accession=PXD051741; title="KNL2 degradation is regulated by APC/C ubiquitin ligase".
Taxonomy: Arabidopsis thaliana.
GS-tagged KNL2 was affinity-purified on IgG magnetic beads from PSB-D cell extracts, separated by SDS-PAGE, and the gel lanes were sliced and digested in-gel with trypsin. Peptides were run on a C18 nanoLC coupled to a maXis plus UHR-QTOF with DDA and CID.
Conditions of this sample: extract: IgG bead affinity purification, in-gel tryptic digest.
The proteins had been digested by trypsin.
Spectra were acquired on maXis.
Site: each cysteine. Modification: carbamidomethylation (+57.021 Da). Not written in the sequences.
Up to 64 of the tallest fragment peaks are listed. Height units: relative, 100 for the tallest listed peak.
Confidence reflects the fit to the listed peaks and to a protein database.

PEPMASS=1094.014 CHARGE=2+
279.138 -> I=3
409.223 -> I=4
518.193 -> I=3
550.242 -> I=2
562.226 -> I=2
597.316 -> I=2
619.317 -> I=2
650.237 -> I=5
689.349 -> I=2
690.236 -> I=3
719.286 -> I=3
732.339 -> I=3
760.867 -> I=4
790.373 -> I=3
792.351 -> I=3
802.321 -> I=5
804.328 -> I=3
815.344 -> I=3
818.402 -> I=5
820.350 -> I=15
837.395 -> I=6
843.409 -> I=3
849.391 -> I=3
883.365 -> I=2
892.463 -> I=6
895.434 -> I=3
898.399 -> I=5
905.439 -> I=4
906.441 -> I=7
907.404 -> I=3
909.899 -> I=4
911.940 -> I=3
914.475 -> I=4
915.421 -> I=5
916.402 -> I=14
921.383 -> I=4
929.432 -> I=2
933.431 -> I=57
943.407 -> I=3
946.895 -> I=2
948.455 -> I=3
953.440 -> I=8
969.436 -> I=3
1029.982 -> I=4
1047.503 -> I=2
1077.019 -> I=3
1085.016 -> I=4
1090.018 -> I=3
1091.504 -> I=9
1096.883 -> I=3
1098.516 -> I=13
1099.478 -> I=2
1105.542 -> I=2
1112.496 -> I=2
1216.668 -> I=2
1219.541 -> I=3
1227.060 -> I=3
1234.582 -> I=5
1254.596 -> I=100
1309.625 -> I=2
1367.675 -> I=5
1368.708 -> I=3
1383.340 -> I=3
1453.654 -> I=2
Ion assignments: 1254.60 y13 | 933.43 b9 | 820.35 b8 | 916.40 b9-NH3 | 953.44 y10 | 650.24 b6 | 1367.68 y14 | 1234.58 b12 | 818.40 y17-NH3 2+ | 802.32 b8-H2O | 915.42 b9-H2O | 1085.02 precursor-H2O 2+ | 905.44 a9 | 690.24 b7-NH3 | 792.35 a8 | 518.19 b5-NH3
Best candidate: NEAGYDGLIPGFGGSTQTTSSK
ID confidence: possible